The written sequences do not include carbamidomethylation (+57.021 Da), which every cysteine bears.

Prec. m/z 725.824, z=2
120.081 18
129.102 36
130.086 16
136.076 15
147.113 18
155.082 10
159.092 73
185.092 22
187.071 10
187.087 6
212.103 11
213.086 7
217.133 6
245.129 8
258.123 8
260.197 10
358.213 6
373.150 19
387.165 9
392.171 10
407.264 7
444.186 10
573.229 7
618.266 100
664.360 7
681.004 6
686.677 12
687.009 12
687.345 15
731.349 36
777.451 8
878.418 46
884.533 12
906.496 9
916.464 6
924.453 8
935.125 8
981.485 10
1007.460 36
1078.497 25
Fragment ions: 120.081 = immonium F, 159.092 = immonium W, 187.071 = b2, 258.123 = internal-WA, 358.213 = internal-FLP, 373.150 = b3, 387.165 = internal-EWA, 392.171 = y3, 444.186 = b4, 573.229 = b5, 618.266 = y5, 731.349 = y6, 878.418 = y7, 1007.460 = y8, 1078.497 = y9
Match: GEWAEFLPECGR
Posterior probability: 99%
Other candidates: -
Backbone bonds with an ion: 7 of 11; Protein: VWFA domain-containing protein (NEMVEDRAFT_v1g225879, A8DW18); Protein's organism: Nematostella vectensis; Observed mass: 1449.633 Da; Residues the ladder does not order: G1-E2, P8-E9, C10-R12

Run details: In terms of species, the sample is from Nematostella vectensis. The study compares proteomes, especially toxin abundances, across life stages of the sea anemone Nematostella vectensis. Unfertilized eggs (4 replicates) were re-run separately from other stages to avoid carry-over of abundant adult toxins, and one adult female sample was re-run for comparability with the earlier dataset. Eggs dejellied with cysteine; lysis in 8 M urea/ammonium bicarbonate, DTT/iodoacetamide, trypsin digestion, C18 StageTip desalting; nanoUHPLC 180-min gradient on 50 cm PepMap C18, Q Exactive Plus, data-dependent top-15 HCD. The protease here was trypsin. Frag. method: HCD.